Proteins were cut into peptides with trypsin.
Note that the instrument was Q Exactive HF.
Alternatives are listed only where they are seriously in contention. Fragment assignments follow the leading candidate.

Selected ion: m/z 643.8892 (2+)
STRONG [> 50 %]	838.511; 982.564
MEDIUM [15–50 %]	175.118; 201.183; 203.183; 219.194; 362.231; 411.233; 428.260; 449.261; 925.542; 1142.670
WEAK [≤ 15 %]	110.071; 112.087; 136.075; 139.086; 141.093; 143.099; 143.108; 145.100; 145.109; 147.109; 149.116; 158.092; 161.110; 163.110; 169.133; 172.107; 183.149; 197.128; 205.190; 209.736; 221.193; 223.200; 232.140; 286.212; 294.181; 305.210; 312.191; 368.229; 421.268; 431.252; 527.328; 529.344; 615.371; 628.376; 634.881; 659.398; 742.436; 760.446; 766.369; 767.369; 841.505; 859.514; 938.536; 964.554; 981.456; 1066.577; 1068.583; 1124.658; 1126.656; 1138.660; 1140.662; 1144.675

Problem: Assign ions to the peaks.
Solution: {"175.118": "y(1) +R", "232.140": "y(2) +G", "428.260": "y(4) +PV", "527.328": "y(5) +V", "628.376": "y(6) +T", "838.511": "y(8) +PI", "925.542": "y(9) +S", "362.231": "b(1) +(+304.21)-G", "449.261": "b(2) +S", "659.398": "b(4) +PI", "760.446": "b(5) +T", "859.514": "b(6) +V", "158.092": "y(1)-NH3", "411.233": "y(4)-NH3", "431.252": "b(2)-H2O", "742.436": "b(5)-H2O", "841.505": "b(6)-H2O", "421.268": "a(2)", "634.881": "precursor-H2O++", "294.181": "int. PIT-H2O", "312.191": "int. PIT", "112.087": "immonium R-NH3", "305.210": "whole tag"}

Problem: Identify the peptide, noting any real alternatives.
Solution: (+304.21)-GSPITVPVGR 99%